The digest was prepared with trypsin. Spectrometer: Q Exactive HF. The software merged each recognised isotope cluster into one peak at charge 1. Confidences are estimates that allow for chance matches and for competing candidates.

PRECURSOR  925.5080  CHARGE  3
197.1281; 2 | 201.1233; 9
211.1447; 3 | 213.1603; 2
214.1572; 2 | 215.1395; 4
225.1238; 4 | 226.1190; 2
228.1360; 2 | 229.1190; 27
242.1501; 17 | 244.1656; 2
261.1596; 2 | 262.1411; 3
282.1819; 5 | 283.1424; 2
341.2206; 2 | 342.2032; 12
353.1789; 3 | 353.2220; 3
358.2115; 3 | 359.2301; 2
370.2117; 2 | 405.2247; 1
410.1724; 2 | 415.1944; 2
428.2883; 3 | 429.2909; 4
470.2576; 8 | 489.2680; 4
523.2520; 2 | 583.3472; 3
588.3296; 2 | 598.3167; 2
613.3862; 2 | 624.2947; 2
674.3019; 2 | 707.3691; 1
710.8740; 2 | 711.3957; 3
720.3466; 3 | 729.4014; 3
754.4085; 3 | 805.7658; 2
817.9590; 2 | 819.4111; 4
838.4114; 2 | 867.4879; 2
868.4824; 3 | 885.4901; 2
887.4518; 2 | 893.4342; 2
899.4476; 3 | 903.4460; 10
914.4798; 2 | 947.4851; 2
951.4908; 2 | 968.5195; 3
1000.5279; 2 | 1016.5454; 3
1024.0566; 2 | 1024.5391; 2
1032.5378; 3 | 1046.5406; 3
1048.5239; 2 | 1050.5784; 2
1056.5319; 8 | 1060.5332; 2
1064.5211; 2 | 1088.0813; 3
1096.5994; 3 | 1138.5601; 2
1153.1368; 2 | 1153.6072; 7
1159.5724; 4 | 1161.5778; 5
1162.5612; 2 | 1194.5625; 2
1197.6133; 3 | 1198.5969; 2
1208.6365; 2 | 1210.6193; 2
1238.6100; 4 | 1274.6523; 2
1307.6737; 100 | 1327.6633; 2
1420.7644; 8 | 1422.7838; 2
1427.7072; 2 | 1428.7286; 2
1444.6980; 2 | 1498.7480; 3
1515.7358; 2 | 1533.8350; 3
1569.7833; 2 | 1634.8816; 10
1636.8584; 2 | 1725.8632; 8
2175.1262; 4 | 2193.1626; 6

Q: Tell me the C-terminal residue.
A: Lysine, written K.

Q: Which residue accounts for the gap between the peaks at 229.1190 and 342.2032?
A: The separation is 113.0842, consistent with leucine or isoleucine (L/I) at residue mass 113.0841.

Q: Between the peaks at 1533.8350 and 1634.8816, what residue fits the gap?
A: A difference of 101.0466 is observed; it matches threonine (T), residue mass 101.0477.

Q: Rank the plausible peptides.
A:
#1 VEIQLQQSTITLLPGHIWEVQVDK [99%]

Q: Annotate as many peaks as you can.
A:
m/z 262.14: y2
m/z 489.27: y4
m/z 588.33: y5
m/z 903.45: y7
m/z 1016.55: y8
m/z 1153.61: y9
m/z 1210.62: y10
m/z 1307.67: y11
m/z 1420.76: y12
m/z 710.87: y12(2+)
m/z 1533.84: y13
m/z 1634.88: y14
m/z 817.96: y14(2+)
m/z 968.52: y17(2+)
m/z 1096.60: y19(2+)
m/z 1153.14: y20(2+)
m/z 229.12: b2
m/z 342.20: b3
m/z 470.26: b4
m/z 583.35: b5
m/z 711.40: b6
m/z 1024.06: y18-17(2+)
m/z 2175.13: y19-17
m/z 1088.08: y19-17(2+)
m/z 1208.64: y21-17(2+)
m/z 201.12: a2
m/z 197.13: int TI-18
m/z 211.14: int LP
m/z 214.16: int IQ-28
m/z 215.14: int TI
m/z 228.14: int VQ
m/z 242.15: int IQ
m/z 370.21: int QLQ
m/z 405.22: int LPGH
m/z 720.35: int PGHIWE

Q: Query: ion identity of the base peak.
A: m/z 1307.6737 represents y11, namely the last 11 residues (PGHIWEVQVDK), charge 1+.

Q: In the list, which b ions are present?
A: b2, b3, b4, b5 and b6.

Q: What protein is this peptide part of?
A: IgGFc-binding protein (si:dkey-65b12.6, A0A8M6YYG1), residues 2178 to 2201.

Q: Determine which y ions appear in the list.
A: y2, y4, y5, y7, y8, y9, y10, y11, y12, y13, y14, y17, y19 and y20.